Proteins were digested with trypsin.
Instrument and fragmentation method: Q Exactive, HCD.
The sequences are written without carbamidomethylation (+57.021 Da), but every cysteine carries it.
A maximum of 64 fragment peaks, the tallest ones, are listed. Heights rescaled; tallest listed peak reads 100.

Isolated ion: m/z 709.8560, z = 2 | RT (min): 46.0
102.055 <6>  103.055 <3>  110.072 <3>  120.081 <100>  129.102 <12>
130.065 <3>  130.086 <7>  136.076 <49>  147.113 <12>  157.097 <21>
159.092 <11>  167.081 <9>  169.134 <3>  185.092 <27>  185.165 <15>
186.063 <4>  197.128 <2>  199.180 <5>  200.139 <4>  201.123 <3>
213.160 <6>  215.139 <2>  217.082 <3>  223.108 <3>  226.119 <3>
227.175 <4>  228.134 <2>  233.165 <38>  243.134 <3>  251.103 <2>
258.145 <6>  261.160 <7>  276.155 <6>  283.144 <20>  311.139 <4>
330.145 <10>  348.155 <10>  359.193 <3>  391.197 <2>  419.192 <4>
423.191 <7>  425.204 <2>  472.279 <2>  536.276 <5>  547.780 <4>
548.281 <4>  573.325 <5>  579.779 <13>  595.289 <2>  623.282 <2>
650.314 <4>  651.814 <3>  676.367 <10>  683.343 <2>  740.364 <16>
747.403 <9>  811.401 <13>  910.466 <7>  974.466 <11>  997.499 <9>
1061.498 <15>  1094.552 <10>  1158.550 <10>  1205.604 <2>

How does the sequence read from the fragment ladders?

A precursor at m/z 709.8560 with charge 2+ means a neutral mass of 1417.697 Da.

We read the y series from the C-terminus, starting from water plus a proton (19.018):
y1 147.113: +128.095 = K
y2 276.155: +129.042 = E
y3 423.191: +147.036 = M(+15.99)
y4 536.276: +113.085 = L/I
y5 683.343: +147.067 = F
y6 740.364: +57.021 = G
y7 811.401: +71.037 = A
y8 974.466: +163.065 = Y
y9 1061.498: +87.032 = S
y10 1158.550: +97.052 = P
Subtracting the last y ion from MH+: 260.15 = a gap that fits F + L/I (order open)

Partial sequence: [260.15 Da]PSYAGFLM(+15.99)EK. Mass does not tell L from I, so L stands for either.

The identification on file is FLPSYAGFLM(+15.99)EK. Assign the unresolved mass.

260.15: FL, 260.152 by calculation
Whole peptide: calculated 1417.695 Da, measured 1417.697.

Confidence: confident
Peak identities: 102.055 = imm(E); 120.081 = imm(F); 129.102 = y1-H2O; 130.086 = y1-NH3; 136.076 = imm(Y); 147.113 = y1; 157.097 = internal PS-CO; 167.081 = internal PS-H2O; 185.092 = internal PS; 223.108 = internal SY-CO; 233.165 = a2; 251.103 = internal SY; 258.145 = y2-H2O; 261.160 = b2; 276.155 = y2; 330.145 = internal PSY-H2O; 348.155 = internal PSY; 359.193 = y3-CH4SO; 419.192 = internal PSYA; 423.191 = y3; 472.279 = y4-CH4SO; 536.276 = y4; 547.780 = y10-CH4SO(2+); 548.281 = y10-CH4SO(2+) M+1; 579.779 = y10(2+); 623.282 = internal PSYAGF; 676.367 = y6-CH4SO; 683.343 = y5; 740.364 = y6; 747.403 = y7-CH4SO; 811.401 = y7; 910.466 = y8-CH4SO; 974.466 = y8; 997.499 = y9-CH4SO; 1061.498 = y9; 1094.552 = y10-CH4SO; 1158.550 = y10